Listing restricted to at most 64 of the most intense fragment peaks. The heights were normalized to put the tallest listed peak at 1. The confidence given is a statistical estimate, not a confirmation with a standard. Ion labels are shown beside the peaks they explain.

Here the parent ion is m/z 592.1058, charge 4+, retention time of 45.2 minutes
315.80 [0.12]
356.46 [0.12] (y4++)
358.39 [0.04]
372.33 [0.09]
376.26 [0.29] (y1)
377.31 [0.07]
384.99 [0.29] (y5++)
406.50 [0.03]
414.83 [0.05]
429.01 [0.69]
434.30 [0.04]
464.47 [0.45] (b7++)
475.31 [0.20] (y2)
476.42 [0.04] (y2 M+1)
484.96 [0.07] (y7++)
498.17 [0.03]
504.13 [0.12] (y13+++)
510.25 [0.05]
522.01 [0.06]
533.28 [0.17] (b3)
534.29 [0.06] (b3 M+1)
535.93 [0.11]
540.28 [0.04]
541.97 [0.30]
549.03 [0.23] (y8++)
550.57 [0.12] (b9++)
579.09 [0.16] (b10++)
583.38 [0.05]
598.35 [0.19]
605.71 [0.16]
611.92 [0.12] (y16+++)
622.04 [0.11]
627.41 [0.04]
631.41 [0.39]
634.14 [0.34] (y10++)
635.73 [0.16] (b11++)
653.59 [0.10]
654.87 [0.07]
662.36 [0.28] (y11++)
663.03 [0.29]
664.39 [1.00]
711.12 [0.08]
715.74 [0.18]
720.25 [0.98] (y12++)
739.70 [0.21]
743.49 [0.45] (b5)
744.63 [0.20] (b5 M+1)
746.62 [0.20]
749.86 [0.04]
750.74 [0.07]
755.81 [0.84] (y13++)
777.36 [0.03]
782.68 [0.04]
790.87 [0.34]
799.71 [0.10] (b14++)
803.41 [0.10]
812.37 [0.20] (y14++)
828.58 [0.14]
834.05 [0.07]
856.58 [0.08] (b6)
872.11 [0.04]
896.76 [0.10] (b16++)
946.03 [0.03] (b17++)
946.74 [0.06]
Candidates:
#1 [+229.1629]-FGVPIIADGGIQTVGHVVK[+229.1629]: 99%
PTMs: a TMT 6/10/11-plex tag on the N-terminus and a TMT 6/10/11-plex tag on K19; Molecular formula: C104[13C]8H183N25[15N]2O28; Theoretical neutral mass: 2364.3935 Da; Explained intensity: 52%; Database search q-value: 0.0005; Taxon: Homo sapiens

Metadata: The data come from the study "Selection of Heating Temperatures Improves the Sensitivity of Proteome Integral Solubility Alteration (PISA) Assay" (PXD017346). This one is from Homo sapiens. Experimental condition: material: cell line lysate. The enzyme used for digestion was trypsin. How were the spectra acquired? On Orbitrap Fusion, using CID. Fragments were measured at unit resolution, so match them within 0.5 m/z.